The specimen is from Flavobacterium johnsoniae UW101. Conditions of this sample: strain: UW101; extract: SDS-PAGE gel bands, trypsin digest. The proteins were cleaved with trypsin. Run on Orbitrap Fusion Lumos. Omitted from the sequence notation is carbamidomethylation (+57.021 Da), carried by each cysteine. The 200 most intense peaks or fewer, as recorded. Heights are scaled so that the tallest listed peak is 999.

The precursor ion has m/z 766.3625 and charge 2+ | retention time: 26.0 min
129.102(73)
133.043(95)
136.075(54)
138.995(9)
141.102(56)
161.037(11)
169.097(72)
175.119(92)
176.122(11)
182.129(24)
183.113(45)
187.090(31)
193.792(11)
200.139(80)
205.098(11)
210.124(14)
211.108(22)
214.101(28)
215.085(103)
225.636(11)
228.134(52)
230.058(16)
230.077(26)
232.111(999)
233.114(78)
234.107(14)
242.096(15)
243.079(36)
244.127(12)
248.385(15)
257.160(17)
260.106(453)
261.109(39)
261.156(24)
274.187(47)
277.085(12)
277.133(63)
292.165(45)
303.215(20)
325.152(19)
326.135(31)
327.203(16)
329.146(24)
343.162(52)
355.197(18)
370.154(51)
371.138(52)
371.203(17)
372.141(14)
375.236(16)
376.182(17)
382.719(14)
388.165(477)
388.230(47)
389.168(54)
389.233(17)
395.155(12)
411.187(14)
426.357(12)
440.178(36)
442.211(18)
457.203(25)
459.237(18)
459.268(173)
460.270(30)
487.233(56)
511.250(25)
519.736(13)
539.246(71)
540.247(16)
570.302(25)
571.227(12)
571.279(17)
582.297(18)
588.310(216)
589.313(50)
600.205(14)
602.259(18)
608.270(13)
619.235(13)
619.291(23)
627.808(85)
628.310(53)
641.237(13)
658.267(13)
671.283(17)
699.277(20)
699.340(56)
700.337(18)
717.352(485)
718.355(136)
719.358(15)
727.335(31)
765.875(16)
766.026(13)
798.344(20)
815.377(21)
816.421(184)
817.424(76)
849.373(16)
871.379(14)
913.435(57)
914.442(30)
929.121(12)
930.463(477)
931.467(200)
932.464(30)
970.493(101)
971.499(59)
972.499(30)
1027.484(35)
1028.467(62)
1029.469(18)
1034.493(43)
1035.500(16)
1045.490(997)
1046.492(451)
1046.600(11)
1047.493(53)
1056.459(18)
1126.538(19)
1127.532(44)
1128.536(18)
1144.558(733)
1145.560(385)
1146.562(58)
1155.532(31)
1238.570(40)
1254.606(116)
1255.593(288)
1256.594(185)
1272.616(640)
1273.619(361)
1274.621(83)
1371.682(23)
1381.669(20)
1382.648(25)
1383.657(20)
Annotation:
ion	m/z
y1 +R	175.119
y2 +V	274.187
y3 +N	388.230
y4 +A	459.268
y5 +E	588.310
y6 +E	717.352
y7 +V	816.421
y8 +N	930.463
y9 +D	1045.490
y10 +V	1144.558
y11 +Q	1272.616
y12 +V	1371.682
b2 +CV	260.106
b3 +Q	388.165
b4 +V	487.233
b5 +D	602.259
b7 +NV	815.377
y2-NH3	257.160
y3-NH3	371.203
y5-H2O	570.302
y5-NH3	571.279
y6-H2O	699.340
y8-NH3	913.435
y9-H2O	1027.484
y9-NH3	1028.467
y10-H2O	1126.538
y10-NH3	1127.532
y11-H2O	1254.606
y11-NH3	1255.593
y11-H2O(2+)	627.808
b2-H2O	242.096
b3-H2O	370.154
b3-NH3	371.138
b6-NH3	699.277
b7-NH3	798.344
a1	133.043
a2	232.111
a4	459.237
int. VQ-CO	200.139
int. VQ	228.134
int. DN	230.077
int. VQV	327.203
int. VDN	329.146
int. QVD	343.162
int. QVDN	457.203
y1 13C	176.122
a2 13C	233.114
b2 13C	261.109
b3-NH3 13C	372.141
b3 13C	389.168
y3 13C	389.233
y4 13C	460.270
y5 13C	589.313
y11-H2O(2+) 13C	628.310
y6-H2O 13C	700.337
y6 13C	718.355
y6 13C2	719.358
y7 13C	817.424
y8-NH3 13C	914.442
y8 13C	931.467
y8 13C2	932.464
y9-NH3 13C	1029.469
y9 13C	1046.492
y9 13C2	1047.493
y10-NH3 13C	1128.536
y10 13C	1145.560
y10 13C2	1146.562
y11-NH3 13C	1256.594
y11 13C	1273.619
y11 13C2	1274.621
Sequences that fit:
* CVQVDNVEEANVR (prob. 99%)
Elemental formula: C61H102N20O24S
Intensity explained: 85%
Bonds covered: 12 of 12
Protein: Secretion system C-terminal sorting domain-containing protein (Fjoh_1188, A5FKP5)
Location: 242-254
Species: Flavobacterium johnsoniae